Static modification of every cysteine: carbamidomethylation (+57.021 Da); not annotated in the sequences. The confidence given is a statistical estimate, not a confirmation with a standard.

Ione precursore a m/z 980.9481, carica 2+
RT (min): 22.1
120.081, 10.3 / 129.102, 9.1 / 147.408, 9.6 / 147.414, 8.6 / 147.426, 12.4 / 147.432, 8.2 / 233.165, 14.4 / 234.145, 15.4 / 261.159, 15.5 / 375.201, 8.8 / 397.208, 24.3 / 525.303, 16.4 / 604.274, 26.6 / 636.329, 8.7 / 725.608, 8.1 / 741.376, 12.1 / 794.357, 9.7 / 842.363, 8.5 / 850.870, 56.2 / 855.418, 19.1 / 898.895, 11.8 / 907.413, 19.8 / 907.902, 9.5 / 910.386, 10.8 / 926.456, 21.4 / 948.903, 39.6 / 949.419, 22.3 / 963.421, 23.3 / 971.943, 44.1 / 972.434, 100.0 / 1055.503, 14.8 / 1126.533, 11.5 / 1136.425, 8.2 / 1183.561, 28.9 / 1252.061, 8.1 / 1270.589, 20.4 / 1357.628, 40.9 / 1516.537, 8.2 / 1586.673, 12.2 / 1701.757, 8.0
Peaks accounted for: 120.081 = imm. F; 129.102 = y(1)-18; 233.165 = a(2); 234.145 = y(2); 261.159 = b(2); 375.201 = b(3); 397.208 = y(3); 525.303 = y(4); 604.274 = b(5); 636.329 = y(5)-18; 741.376 = y(6); 842.363 = y(16)-17^2; 850.870 = y(16)^2; 855.418 = y(7); 898.895 = b(17)-18^2; 907.413 = y(17)^2; 907.902 = b(17)^2; 926.456 = y(8); 971.943 = precursor-18^2; 972.434 = precursor-17^2; 1055.503 = y(9); 1126.533 = y(10); 1183.561 = y(11); 1270.589 = y(12); 1357.628 = y(13); 1586.673 = y(15)
Proposed sequence: FLNNDSSGAEANSEKYSK
Chance of being right: 99%
Chemical formula: C82H125N23O33
Theoretical neutral mass: 1959.8810 Da
Cleavages seen: 15 of 17
Residues the ladder does not order: N4-D5, S13-E14

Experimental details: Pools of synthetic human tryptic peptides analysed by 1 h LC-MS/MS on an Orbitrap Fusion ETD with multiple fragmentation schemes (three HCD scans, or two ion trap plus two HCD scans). Sample details: run type: standard. Ion dissociation was performed by HCD. Source: synthetic peptides.